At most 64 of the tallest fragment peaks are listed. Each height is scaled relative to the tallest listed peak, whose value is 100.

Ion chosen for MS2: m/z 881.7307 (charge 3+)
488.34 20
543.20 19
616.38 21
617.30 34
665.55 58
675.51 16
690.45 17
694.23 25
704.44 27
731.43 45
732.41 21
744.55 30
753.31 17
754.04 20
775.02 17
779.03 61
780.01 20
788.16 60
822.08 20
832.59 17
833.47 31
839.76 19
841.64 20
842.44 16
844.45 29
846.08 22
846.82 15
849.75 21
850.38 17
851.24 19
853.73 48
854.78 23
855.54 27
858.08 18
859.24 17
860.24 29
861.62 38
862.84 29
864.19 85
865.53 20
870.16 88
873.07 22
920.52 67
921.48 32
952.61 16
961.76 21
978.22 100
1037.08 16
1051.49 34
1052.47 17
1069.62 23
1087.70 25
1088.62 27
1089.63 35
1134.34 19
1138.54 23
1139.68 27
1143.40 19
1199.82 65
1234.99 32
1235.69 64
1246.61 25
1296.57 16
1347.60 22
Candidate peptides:
* (tmt)-SLGEDPDSDTTGTSMSESEELAR (99%)
Mods: a TMT 6/10/11-plex tag on the N-terminus
Chemical formula: C102[13C]4H172N27[15N]O48S
Monoisotopic mass: 2642.1704 Da
Backbone bonds with an ion: 14 of 22
Source protein: Opioid growth factor receptor (Ogfr, Q99PG2)
Protein's organism: Mus musculus
Peak assignments:
488.34: y4
616.38: b4
617.30: y5
665.55: b11-H2O++
704.44: y6
731.43: b5
732.41: b5 13C
744.55: b13-H2O++
753.31: b13++
788.16: b14-H2O++
833.47: y7
851.24: y16++
920.52: y8
921.48: y8 13C
1051.49: y9
1052.47: y9 13C
1069.62: b19-H2O++
1138.54: y10
1199.82: b21++
1234.99: b22++
1246.61: b10
1296.57: y12
1347.60: b11

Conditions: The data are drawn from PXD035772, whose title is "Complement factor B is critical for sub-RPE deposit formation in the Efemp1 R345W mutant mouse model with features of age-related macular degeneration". Derived from Mus musculus. The protease here was trypsin. MS/MS on Orbitrap Fusion Lumos, fragmentation by CID. Expect fragment mass errors of up to 0.5 m/z.